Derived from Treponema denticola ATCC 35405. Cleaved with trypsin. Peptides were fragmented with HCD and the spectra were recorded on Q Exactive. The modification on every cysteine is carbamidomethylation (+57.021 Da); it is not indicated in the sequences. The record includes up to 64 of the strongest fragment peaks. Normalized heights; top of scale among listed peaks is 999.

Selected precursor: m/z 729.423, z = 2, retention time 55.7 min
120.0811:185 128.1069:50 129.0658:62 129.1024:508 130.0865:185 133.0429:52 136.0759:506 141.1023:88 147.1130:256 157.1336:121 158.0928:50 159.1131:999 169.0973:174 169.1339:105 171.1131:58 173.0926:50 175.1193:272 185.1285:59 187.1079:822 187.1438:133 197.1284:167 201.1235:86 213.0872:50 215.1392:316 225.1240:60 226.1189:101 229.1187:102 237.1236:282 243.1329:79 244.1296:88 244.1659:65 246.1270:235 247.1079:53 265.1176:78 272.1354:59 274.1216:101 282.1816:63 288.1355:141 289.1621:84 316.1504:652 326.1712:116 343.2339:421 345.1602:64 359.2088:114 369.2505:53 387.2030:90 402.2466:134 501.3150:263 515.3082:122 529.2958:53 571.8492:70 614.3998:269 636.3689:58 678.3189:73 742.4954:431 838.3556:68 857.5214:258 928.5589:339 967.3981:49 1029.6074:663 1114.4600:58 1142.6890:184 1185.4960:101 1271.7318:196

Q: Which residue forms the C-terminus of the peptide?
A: The residue is arginine (R).

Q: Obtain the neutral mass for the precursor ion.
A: M = (m/z − 1.00728) × 2 = 1456.831 Da.

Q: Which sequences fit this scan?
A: SVEITADKIVINR
Est. probability: 0.99

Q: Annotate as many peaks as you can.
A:
* 159.1131 = a2
* 187.1079 = b2
* 1029.6074 = y9
* 316.1504 = b3
* 742.4954 = y6
* 928.5589 = y8
* 215.1392 = internal-IT
* 175.1193 = y1
* 614.3998 = y5
* 501.3150 = y4
* 857.5214 = y7
* 1271.7318 = y11
* 1142.6890 = y10
* 169.0973 = b2-H2O
* 197.1284 = internal-IT-H2O
* 402.2466 = y3
* 187.1438 = internal-IT-CO
* 515.3082 = y9++
* 229.1187 = internal-VE
* 244.1296 = internal-DK
* 201.1235 = internal-VE-CO
* 289.1621 = y2
* 243.1329 = internal-EI
* 571.8492 = y10++
* 225.1240 = internal-EI-H2O
* 272.1354 = y2-NH3
* 636.3689 = y11++
* 158.0928 = y1-NH3
* 173.0926 = internal-TA